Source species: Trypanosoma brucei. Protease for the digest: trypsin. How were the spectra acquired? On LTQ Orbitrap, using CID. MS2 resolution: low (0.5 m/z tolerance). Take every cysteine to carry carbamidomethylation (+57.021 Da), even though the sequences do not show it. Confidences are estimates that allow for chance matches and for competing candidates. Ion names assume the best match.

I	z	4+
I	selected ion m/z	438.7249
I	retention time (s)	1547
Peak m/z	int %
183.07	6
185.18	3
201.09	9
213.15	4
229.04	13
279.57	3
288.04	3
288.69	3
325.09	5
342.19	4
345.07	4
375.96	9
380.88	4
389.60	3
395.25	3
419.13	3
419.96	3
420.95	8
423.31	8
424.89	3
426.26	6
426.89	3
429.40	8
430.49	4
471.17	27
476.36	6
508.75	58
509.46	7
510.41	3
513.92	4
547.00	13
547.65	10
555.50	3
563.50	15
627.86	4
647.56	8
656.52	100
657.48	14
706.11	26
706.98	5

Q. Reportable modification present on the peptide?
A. The answer is no.

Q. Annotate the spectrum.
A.
* 513.92 = y(8)++
* 563.50 = y(9)++
* 375.96 = y(9)+++
* 627.86 = y(10)++
* 656.52 = y(11)++
* 706.11 = y(12)++
* 471.17 = y(12)+++
* 508.75 = y(13)+++
* 547.00 = y(14)+++
* 229.04 = b(2)
* 342.19 = b(3)
* 647.56 = y(11)-H2O++
* 201.09 = a(2)

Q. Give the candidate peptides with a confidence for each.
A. IDLVGEVHAQDQYHK
Match probability: 99%

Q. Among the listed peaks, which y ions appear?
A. y8, y9, y10, y11, y12, y13 and y14.